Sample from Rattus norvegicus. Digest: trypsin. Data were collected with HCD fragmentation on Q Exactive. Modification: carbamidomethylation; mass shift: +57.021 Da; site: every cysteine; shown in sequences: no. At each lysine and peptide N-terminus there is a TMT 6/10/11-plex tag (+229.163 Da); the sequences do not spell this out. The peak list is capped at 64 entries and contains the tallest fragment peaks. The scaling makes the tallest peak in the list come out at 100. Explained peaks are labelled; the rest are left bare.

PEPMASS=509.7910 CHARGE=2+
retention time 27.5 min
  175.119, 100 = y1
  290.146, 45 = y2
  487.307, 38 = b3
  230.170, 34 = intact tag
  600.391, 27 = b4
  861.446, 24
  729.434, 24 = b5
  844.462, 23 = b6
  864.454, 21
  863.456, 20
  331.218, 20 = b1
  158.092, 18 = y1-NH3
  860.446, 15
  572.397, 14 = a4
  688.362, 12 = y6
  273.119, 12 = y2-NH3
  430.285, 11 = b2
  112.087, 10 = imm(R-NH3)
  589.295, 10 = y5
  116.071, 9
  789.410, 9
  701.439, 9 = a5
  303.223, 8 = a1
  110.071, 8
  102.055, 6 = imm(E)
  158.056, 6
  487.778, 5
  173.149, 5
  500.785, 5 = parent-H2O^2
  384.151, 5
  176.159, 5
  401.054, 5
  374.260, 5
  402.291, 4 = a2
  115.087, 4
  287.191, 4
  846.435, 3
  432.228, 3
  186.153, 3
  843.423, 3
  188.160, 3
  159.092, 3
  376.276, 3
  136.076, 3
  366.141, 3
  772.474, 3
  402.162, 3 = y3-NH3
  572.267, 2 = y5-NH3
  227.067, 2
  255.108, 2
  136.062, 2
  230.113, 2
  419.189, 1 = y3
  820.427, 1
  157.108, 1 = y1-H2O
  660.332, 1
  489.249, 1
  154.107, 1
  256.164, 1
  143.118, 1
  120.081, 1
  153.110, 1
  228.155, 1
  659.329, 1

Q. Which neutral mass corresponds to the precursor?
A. 1017.567 Da, i.e. (m/z − 1.00728) × 2.

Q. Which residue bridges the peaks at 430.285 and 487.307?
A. Spacing 57.022 -> glycine (G), residue mass 57.021.

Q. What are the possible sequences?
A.
1. TVGLEDR (confidence 0.98)

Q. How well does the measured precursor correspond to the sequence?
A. Theoretical m/z 509.7902; mass error +1.7 ppm.

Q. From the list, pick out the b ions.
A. b1, b2, b3, b4, b5 and b6.